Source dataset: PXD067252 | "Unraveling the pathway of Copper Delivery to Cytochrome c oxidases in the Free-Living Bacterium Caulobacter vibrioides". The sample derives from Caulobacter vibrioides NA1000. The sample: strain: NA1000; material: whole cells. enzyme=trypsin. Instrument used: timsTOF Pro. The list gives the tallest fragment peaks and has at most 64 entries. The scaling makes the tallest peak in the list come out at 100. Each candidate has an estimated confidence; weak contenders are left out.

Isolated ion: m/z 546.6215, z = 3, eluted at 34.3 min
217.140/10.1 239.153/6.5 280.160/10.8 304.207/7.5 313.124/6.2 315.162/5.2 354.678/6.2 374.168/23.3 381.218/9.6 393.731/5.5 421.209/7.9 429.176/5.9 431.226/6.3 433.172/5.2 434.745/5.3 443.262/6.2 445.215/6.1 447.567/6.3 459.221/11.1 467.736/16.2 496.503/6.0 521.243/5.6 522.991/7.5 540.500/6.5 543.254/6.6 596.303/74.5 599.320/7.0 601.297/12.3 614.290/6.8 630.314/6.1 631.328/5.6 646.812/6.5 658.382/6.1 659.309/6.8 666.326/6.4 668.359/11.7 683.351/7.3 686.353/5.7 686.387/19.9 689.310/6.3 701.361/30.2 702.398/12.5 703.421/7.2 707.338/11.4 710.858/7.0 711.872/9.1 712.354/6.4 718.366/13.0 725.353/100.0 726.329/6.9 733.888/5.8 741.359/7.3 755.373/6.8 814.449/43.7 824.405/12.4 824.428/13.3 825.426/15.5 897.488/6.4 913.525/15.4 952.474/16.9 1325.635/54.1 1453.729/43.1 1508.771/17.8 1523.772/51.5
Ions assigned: 725.353 y6 | 596.303 y5 | 1325.635 y11 | 814.449 b7 | 1453.729 y12 | 374.168 PFE internal | 686.387 b6 | 952.474 y8 | 467.736 y8-H2O(2+) | 913.525 b8 | 718.366 y12-H2O(2+) | 824.405 y7 | 601.297 PFEQV internal | 707.338 y6-H2O | 381.218 y3
Leading candidate: LAKPFEQVESQFSK (prob. 99%)
Theoretical neutral mass: 1636.8461 Da
Precursor mass error: -2.1 ppm
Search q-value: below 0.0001
Protein: Non-motile and phage-resistance protein (pleC, P37894)
Location: 774-787
Measured neutral mass: 1636.843 Da